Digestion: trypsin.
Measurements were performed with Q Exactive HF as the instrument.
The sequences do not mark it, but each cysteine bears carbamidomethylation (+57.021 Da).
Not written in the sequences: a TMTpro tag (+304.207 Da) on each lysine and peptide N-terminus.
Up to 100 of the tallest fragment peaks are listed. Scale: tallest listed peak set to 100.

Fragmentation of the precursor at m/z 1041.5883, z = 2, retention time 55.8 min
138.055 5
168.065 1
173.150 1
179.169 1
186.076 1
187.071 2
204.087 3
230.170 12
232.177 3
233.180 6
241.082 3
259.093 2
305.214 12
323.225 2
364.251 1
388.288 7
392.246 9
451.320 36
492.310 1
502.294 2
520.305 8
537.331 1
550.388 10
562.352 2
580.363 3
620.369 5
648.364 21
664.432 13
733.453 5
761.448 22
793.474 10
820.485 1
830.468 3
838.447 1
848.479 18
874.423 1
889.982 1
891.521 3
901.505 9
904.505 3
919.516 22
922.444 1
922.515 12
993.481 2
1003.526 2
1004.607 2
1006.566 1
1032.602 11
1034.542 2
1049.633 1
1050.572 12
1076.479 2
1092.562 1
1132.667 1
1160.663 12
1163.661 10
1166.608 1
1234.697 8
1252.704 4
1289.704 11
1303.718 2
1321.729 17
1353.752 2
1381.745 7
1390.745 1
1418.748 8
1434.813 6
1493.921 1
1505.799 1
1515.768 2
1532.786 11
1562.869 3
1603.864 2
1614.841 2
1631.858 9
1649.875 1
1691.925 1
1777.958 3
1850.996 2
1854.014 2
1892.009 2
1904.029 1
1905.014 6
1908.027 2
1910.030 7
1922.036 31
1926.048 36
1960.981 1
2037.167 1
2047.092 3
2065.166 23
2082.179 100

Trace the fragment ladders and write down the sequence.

The precursor has m/z 1041.5883 and charge 2+, which gives a neutral mass of 2081.162 Da.

Beginning at water plus a proton (19.018), read the y ions from the C-terminus:
y1 451.320: +432.302 = K(+304.21)
y2 550.388: +99.068 = V
y3 664.432: +114.044 = N
y4 793.474: +129.042 = E
y5 922.515: +129.041 = E
y6 1050.572: +128.057 = Q
y7 1163.661: +113.089 = L/I
y8 1234.697: +71.036 = A
y9 1321.729: +87.032 = S
y10 1434.813: +113.084 = L/I
y11 1562.869: +128.056 = Q
Step from the last y ion to MH+: 519.30 = a gap that may be N + T, or Q + S, after taking off the terminal +304.21 (this step gives no order)

Beginning at a proton (1.007), read the b ions from the N-terminus:
b1 392.246: +391.239 = S with the terminal +304.21
b2 520.305: +128.059 = Q
b3 648.364: +128.059 = Q
b4 761.448: +113.084 = L/I
b5 848.479: +87.031 = S
b6 919.516: +71.037 = A
b7 1032.602: +113.086 = L/I
b8 1160.663: +128.061 = Q
b9 1289.704: +129.041 = E
b10 1418.748: +129.044 = E
b11 1532.786: +114.038 = N
b12 1631.858: +99.072 = V
Subtract the last b ion from the whole peptide (MH+, less water): 432.30 = K(+304.21)

The matching sequence is SQQLSALQEENVK, which has a calculated mass of 2081.161 Da. Note that the steps do not separate L from I.

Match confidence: 0.99
Interpreted peaks: y1 451.320 | y2 550.388 | y3 664.432 | y4 793.474 | y5 922.515 | y6 1050.572 | y7 1163.661 | y8 1234.697 | y9 1321.729 | y10 1434.813 | y11 1562.869 | b1 392.246 | b2 520.305 | b3 648.364 | b4 761.448 | b5 848.479 | b6 919.516 | b7 1032.602 | b8 1160.663 | b9 1289.704 | b10 1418.748 | b11 1532.786 | b12 1631.858 | y5-H2O 904.505 | y9-H2O 1303.718 | b2-H2O 502.294 | b5-H2O 830.468 | b6-H2O 901.505 | b11-NH3 1515.768 | b12-NH3 1614.841 | a1 364.251 | a2 492.310 | a3 620.369 | a4 733.453 | a5 820.485 | a6 891.521 | a7 1004.607 | a8 1132.667 | a10 1390.745 | a12 1603.864 | p 2082.179 | int. EE-H2O 241.082 | int. EE 259.093 | whole tag 305.214